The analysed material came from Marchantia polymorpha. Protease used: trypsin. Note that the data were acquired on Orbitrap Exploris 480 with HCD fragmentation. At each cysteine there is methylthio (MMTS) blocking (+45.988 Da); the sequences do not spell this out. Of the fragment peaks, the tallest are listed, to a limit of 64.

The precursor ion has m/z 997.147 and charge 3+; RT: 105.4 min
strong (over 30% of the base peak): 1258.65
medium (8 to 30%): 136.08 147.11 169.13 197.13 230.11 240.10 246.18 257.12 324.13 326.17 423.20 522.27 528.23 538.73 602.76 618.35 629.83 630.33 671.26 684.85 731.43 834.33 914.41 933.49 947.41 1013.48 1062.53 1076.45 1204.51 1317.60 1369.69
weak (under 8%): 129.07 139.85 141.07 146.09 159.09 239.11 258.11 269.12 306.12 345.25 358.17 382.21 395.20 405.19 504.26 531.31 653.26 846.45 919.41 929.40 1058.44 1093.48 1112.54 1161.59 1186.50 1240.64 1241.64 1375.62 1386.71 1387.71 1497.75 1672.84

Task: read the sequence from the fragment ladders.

Neutral precursor mass: 2988.419 Da, from m/z 997.147 at charge 3+.

y ladder from the C-terminus, baseline water + proton = 19.018:
y1 147.11: +128.09 = K
y2 246.18: +99.07 = V
y3 345.25: +99.07 = V
y? 531.31: +186.06 = maybe W, or A + D, or E + G; order not shown
y? 618.35: +87.04 = S
y? 731.43: +113.08 = L/I
y? 846.45: +115.02 = D
y? 933.49: +87.04 = S
y? 1062.53: +129.04 = E
y? 1161.59: +99.06 = V
y? 1258.65: +97.06 = P
y? 1386.71: +128.06 = Q
y? 1672.84: +286.13 = a gap (residues unknown)
Last y -> MH+ (whole peptide): 1316.59 = a gap (residues unknown)

b series | from N-terminus | start H+ (1.007):
b? 324.13: +323.12 = maybe H + W; order not shown
b? 423.20: +99.07 = V
b? 522.27: +99.07 = V
b? 671.26: +148.99 = C(+45.99)
b? 834.33: +163.07 = Y
b? 947.41: +113.08 = L/I
b? 1076.45: +129.04 = E
b? 1204.51: +128.06 = Q
b? 1317.60: +113.09 = L/I

Putting the steps together: [323.12 Da]VVCYLEQL[286.13 Da]QPVESDLS[186.06 Da]VVK. This is not a full sequence. L stands for leucine or isoleucine, which have the same mass.

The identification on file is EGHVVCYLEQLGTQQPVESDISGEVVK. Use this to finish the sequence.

Gap 323.12 -> EGH (323.123)
Gap 286.13 -> GTQ (286.128)
Gap 186.06 -> GE (186.064)
Peptide mass: 2988.421 Da (calculated).

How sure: very high, 99%
Peak identities: imm Y at 136.08, y1 at 147.11, internal PV-CO at 169.13, internal PV at 197.13, internal TQ at 230.11, internal EQ-H2O at 240.10, y2 at 246.18, internal QQ at 257.12, internal EQ at 258.11, b3-H2O at 306.12, b3 at 324.13, internal PVE at 326.17, y3 at 345.25, internal TQQ at 358.17, a4 at 395.20, b4-H2O at 405.19, b4 at 423.20, b5-H2O at 504.26, b5 at 522.27, internal PVESD at 528.23, y5 at 531.31, b9^2+ at 538.73, b10^2+ at 602.76, y6 at 618.35, y12^2+ at 629.83, y12^2+ isotope at 630.33, b6-H2O at 653.26, b6 at 671.26, y13-H2O^2+ at 684.85, y7 at 731.43, b7 at 834.33, y8 at 846.45, a8 at 919.41, b8-H2O at 929.40, y9 at 933.49, b8 at 947.41, b9-H2O at 1058.44, y10 at 1062.53, b9 at 1076.45, y11 at 1161.59, b10-H2O at 1186.50, b10 at 1204.51, y12-H2O at 1240.64, y12-H2O isotope at 1241.64, y12 at 1258.65, b11 at 1317.60, y13-NH3 at 1369.69, y13 at 1386.71, y13 isotope at 1387.71, y14-NH3 at 1497.75, y16 at 1672.84